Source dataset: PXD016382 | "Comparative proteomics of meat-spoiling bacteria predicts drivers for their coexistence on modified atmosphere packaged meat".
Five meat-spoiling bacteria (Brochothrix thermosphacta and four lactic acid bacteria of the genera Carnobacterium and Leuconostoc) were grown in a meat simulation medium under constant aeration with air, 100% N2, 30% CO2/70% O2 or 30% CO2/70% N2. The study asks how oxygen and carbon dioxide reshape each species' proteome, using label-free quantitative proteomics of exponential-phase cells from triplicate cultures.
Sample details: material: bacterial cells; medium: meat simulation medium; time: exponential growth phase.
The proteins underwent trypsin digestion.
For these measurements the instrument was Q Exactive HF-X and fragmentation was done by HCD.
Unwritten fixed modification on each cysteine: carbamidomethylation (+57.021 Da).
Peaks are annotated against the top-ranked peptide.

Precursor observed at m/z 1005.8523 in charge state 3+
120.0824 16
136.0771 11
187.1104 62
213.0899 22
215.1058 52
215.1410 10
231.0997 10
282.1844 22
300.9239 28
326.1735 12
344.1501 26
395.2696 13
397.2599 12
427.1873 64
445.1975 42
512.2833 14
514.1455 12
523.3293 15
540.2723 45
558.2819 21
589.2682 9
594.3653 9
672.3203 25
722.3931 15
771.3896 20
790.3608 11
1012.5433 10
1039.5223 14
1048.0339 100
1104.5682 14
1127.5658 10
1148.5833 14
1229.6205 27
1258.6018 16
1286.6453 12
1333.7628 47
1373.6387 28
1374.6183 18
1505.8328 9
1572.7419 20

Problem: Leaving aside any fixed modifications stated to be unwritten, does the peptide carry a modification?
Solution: Yes: deamidation on N16.

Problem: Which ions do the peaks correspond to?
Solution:
- 397.2599: y3 +HLK
- 512.2833: y4 +D
- 672.3203: y5 +C
- 771.3896: y6 +V
- 1012.5433: y8 +QI
- 1127.5658: y9 +D
- 1258.6018: y10 +M
- 1373.6387: y11 +N(+0.98)
- 1572.7419: y13 +AQ
- 1048.0339: y18++
- 1104.5682: y19++ +I
- 1229.6205: y21++ +YS
- 215.1058: b2 +DV
- 344.1501: b3 +E
- 445.1975: b4 +T
- 558.2819: b5 +L
- 1039.5223: y18-NH3++
- 427.1873: b4-H2O
- 540.2723: b5-H2O
- 790.3608: b7-H2O
- 187.1104: a2
- 213.0899: internal-ET-H2O
- 215.1410: internal-TL
- 231.0997: internal-ET
- 282.1844: internal-PLA
- 395.2696: internal-IPLA
- 523.3293: internal-PLALQ
- 594.3653: internal-PLALQA
- 136.0771: immonium Y

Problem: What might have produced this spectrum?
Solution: {"DVETLYSIPLALQAQN(+0.98)MDQIVCDHLK": "98%"}

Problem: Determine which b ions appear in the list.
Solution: b2, b3, b4 and b5.

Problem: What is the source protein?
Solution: CTP synthase (pyrG, A0AAW8REQ4, Carnobacterium divergens), residues 241 to 266.

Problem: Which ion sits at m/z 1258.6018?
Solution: The peak at m/z 1258.6018 is y10: the last 10 residues (MDQIVCDHLK), charge 1+.